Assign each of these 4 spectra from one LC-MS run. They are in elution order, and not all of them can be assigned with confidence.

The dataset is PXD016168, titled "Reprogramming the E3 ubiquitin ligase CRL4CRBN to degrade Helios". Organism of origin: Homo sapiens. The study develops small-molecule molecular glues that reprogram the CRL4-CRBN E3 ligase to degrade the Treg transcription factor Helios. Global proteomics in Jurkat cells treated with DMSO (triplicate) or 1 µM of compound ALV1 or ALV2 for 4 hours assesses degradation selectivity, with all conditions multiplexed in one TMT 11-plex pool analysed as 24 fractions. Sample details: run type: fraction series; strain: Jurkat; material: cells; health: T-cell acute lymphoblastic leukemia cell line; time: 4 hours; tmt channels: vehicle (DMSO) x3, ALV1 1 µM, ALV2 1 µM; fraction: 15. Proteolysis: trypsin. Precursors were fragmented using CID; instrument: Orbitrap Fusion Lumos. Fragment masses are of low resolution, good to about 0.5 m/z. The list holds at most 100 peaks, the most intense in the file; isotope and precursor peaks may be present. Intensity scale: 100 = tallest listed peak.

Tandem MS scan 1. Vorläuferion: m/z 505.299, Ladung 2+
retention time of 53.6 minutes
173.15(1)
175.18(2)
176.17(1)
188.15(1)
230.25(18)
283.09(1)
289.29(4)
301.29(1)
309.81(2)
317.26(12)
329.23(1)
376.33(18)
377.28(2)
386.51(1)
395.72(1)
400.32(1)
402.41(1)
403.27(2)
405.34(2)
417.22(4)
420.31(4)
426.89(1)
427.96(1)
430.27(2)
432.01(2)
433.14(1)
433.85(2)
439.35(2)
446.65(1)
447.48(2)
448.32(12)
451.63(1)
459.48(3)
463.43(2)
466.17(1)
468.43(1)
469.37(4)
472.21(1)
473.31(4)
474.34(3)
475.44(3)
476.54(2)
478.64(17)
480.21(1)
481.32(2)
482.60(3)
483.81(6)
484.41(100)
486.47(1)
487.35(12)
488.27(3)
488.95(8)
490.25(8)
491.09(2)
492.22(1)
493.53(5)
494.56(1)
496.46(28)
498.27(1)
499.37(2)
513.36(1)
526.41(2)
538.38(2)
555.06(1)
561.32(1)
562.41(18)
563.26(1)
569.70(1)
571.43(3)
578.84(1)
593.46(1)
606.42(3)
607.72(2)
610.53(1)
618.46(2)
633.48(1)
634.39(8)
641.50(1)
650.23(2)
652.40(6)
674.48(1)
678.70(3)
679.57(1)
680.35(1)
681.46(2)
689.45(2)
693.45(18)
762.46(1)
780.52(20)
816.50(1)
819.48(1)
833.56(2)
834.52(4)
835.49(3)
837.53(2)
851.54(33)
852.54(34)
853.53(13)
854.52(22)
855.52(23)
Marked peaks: no ion series assigned
Putative peptide: not identified

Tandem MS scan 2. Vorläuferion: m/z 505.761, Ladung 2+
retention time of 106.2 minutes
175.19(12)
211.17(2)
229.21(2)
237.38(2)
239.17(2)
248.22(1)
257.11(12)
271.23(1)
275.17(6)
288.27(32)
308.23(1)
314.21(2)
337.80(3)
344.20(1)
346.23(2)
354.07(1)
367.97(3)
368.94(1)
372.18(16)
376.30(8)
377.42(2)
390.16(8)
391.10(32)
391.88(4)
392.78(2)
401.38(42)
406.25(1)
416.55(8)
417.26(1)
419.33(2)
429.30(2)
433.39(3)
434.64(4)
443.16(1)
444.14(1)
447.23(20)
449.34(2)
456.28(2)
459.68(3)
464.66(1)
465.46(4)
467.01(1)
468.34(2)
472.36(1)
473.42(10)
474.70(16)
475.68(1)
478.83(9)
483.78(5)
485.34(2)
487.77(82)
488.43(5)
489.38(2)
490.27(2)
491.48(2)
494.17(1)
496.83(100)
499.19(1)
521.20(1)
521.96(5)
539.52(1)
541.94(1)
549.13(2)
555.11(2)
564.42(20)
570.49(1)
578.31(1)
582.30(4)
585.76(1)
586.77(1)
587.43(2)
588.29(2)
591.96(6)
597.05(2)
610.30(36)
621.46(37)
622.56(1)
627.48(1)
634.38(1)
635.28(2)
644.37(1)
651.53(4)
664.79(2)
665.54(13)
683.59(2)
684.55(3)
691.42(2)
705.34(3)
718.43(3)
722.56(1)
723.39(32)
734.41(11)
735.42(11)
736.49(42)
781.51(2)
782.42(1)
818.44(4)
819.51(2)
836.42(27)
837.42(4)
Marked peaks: no ion series assigned
Putative peptide: no confident match

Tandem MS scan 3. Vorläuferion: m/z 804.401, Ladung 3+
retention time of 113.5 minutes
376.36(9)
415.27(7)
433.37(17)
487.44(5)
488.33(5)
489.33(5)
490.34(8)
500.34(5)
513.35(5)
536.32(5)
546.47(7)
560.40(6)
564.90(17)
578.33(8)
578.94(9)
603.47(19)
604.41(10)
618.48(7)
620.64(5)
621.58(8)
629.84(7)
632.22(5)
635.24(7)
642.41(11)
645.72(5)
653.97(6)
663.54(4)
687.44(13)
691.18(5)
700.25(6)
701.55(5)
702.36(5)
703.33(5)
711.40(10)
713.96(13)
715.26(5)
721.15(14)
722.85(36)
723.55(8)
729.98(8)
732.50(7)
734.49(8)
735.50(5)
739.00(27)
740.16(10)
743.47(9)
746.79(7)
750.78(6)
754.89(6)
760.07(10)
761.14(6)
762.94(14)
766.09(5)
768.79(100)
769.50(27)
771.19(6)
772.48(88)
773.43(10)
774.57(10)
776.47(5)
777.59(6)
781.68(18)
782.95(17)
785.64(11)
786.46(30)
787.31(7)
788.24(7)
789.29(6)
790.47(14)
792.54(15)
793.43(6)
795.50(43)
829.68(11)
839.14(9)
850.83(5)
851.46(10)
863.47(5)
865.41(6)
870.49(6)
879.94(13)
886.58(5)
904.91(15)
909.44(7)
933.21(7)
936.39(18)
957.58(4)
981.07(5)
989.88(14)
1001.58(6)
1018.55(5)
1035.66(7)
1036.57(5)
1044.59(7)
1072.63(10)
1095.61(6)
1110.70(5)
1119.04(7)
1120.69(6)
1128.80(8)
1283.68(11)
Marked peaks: no ion series assigned
Putative peptide: no confident match

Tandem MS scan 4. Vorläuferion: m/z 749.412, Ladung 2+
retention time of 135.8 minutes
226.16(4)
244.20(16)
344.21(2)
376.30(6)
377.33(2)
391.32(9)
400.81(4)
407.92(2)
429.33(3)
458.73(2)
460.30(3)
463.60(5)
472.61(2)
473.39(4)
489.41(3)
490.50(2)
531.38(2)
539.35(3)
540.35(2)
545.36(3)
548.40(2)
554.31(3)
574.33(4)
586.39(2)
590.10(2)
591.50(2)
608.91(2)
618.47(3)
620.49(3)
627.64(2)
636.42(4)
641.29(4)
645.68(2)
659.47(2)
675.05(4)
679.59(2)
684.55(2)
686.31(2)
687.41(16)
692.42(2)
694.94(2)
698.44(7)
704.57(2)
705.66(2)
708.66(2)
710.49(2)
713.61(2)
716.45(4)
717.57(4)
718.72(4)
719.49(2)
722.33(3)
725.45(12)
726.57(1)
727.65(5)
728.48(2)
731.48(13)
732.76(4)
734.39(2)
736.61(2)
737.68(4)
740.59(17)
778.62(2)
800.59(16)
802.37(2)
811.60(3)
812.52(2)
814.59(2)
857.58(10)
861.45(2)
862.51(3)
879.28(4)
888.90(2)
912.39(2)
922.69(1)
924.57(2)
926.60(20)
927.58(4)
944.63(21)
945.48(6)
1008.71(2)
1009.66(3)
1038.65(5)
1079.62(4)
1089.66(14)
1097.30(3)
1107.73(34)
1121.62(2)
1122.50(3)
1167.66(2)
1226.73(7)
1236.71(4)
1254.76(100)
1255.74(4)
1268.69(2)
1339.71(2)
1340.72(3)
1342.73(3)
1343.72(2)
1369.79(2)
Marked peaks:
m/z 489.41: y4
m/z 636.42: y5
m/z 1009.66: b6
m/z 1167.66: b8
m/z 618.47: y5-H2O
m/z 1079.62: b7-NH3
m/z 740.59: parent-H2O++
Putative peptide: [TMT6plex]-M[Oxidation]LERSFSARR, 75%